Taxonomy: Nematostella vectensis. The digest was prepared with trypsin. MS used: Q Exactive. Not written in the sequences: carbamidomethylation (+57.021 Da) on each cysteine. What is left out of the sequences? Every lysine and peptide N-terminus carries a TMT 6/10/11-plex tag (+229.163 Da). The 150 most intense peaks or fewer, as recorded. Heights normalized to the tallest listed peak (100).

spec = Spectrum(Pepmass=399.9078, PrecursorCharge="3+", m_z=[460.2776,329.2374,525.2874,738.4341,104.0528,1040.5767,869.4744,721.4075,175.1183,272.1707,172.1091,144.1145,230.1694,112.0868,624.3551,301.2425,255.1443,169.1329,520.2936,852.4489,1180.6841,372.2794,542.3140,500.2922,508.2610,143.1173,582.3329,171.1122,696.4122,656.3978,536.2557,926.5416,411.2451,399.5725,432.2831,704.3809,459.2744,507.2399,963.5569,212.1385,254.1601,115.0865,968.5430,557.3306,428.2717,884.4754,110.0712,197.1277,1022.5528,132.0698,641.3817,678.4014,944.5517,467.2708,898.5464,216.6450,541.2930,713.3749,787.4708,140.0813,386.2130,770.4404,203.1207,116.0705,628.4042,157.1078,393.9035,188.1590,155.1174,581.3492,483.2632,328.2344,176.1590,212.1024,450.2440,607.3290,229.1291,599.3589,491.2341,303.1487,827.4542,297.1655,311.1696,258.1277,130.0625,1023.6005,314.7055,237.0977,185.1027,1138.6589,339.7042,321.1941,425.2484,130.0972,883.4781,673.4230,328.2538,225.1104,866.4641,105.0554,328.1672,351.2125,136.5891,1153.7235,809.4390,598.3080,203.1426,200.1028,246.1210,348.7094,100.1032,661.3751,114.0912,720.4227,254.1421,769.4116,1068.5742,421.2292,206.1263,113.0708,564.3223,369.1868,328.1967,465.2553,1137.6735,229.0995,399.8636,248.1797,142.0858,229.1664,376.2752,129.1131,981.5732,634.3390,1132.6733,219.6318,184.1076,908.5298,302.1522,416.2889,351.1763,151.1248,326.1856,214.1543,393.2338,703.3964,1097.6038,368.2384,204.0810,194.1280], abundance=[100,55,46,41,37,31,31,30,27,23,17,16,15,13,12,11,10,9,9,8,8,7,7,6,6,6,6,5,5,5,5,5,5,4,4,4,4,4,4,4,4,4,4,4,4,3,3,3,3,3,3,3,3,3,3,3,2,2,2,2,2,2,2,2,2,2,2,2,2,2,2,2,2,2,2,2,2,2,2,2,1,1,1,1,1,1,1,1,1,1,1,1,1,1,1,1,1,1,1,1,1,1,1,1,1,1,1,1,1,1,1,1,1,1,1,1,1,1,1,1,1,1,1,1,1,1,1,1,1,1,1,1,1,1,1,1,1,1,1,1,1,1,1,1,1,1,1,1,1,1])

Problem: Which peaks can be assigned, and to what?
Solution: 175.1183 -> y1 | 272.1707 -> y2 | 136.5891 -> y2(2+) | 428.2717 -> y3 | 542.3140 -> y4 | 641.3817 -> y5 | 321.1941 -> y5(2+) | 738.4341 -> y6 | 869.4744 -> y7 | 329.2374 -> b1 | 460.2776 -> b2 | 557.3306 -> b3 | 656.3978 -> b4 | 770.4404 -> b5 | 926.5416 -> b6 | 1023.6005 -> b7 | 157.1078 -> y1-H2O | 254.1601 -> y2-H2O | 255.1443 -> y2-NH3 | 411.2451 -> y3-NH3 | 206.1263 -> y3-NH3(2+) | 525.2874 -> y4-NH3 | 624.3551 -> y5-NH3 | 721.4075 -> y6-NH3 | 852.4489 -> y7-NH3 | 908.5298 -> b6-H2O | 301.2425 -> a1 | 432.2831 -> a2 | 628.4042 -> a4 | 898.5464 -> a6 | 393.9035 -> precursor-H2O(3+) | 599.3589 -> precursor(2+) | 169.1329 -> internal-PV-CO | 197.1277 -> internal-PV | 229.0995 -> internal-MP | 311.1696 -> internal-PVN | 328.1672 -> internal-MPV | 467.2708 -> internal-PVNR | 564.3223 -> internal-PVNRP | 104.0528 -> M immonium | 112.0868 -> R-NH3 immonium | 129.1131 -> R immonium | 230.1694 -> tag ion | 105.0554 -> M immonium 13C

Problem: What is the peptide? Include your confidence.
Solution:
1. VMPVNRPR: 99%

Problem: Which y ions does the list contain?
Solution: y1, y2, y3, y4, y5, y6 and y7.

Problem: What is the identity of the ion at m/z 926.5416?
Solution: Peak m/z 926.5416 -> b6: the first 6 residues (VMPVNR), charge 1+.

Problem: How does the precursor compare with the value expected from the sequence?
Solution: m/z calculated: 399.9078. Resulting error: +0.1 ppm.